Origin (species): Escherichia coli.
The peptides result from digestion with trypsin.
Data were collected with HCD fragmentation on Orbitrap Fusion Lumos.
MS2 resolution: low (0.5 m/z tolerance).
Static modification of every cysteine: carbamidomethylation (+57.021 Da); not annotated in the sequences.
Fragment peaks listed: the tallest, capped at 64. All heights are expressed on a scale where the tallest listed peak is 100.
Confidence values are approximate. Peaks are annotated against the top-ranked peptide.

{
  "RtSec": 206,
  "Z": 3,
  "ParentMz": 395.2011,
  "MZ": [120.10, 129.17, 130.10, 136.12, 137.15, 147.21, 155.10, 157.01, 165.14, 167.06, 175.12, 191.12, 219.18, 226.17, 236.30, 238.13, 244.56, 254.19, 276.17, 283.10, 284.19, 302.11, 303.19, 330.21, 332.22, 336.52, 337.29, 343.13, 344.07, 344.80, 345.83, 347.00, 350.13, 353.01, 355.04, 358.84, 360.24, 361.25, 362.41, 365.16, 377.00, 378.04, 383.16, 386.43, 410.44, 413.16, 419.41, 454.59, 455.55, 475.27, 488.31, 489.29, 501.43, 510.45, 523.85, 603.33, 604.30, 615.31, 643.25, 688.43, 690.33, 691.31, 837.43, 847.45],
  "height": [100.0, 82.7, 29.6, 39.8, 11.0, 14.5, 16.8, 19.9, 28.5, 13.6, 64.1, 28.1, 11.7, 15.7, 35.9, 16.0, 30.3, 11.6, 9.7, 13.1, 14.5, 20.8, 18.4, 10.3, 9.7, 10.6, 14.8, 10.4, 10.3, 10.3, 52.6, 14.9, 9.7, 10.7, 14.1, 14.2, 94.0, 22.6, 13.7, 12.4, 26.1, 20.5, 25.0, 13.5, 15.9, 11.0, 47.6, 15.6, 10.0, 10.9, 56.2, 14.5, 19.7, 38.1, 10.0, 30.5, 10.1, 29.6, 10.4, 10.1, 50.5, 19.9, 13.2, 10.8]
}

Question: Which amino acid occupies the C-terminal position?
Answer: R, arginine.

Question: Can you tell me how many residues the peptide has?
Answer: 10 residues long.

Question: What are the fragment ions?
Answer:
| m/z | ion |
|---|---|
| 175.12 | y1 +R |
| 303.19 | y2 +K |
| 360.24 | y3 +G |
| 488.31 | y4 +K |
| 244.56 | y4^2 |
| 603.33 | y5 +D |
| 302.11 | y5^2 |
| 690.33 | y6 +S |
| 345.83 | y6^2 |
| 837.43 | y7 +F |
| 419.41 | y7^2 |
| 276.17 | b2 +M(+15.99)Q |
| 413.16 | b7^2 |
| 120.10 | immonium F |
| 361.25 | y3 M+1 |
| 489.29 | y4 M+1 |
| 604.30 | y5 M+1 |
| 691.31 | y6 M+1 |

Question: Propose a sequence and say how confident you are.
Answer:
- M(+15.99)QAFSDKGKR [0.99]

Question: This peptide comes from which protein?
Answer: Lipopolysaccharide export system protein LptA (lptA, P0ADV3), residues 150 to 159.

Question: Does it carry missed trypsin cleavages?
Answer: Total missed: 2 (after K7 and K9).

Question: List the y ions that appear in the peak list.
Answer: y1, y2, y3, y4, y5, y6 and y7.